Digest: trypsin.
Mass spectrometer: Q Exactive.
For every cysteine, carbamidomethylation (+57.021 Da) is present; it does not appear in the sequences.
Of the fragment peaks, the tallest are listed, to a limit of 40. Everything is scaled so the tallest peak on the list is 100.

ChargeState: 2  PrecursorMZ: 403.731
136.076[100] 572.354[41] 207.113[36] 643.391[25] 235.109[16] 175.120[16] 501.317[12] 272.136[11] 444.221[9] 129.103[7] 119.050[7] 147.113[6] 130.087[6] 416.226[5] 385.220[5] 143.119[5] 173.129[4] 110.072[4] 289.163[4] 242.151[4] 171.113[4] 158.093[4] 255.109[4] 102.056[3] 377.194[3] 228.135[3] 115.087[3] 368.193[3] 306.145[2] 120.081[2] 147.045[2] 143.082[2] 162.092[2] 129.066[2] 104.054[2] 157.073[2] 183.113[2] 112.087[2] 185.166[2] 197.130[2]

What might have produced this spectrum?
{"YAAVINR": "almost certain, 99%"}

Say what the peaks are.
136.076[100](Imm-Y) 572.354[41](y5) 207.113[36](a2) 643.391[25](y6) 235.109[16](b2) 175.120[16](y1) 501.317[12](y4) 272.136[11](y2-NH3) 444.221[9](unknown) 129.103[7](unknown) 119.050[7](unknown) 147.113[6](unknown) 130.087[6](unknown) 416.226[5](unknown) 385.220[5](y3-NH3) 143.119[5](int AV-CO) 173.129[4](unknown) 110.072[4](unknown) 289.163[4](y2) 242.151[4](int AAV) 171.113[4](int AV) 158.093[4](y1-NH3) 255.109[4](unknown) 102.056[3](unknown) 377.194[3](unknown) 228.135[3](int IN) 115.087[3](int AA-CO) 368.193[3](unknown) 306.145[2](b3) 120.081[2](unknown) 147.045[2](unknown) 143.082[2](int AA) 162.092[2](unknown) 129.066[2](unknown) 104.054[2](unknown) 157.073[2](unknown) 183.113[2](unknown) 112.087[2](Imm-R-NH3) 185.166[2](unknown) 197.130[2](unknown)

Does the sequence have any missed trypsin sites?
None were missed.

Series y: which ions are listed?
y1, y2, y4, y5 and y6.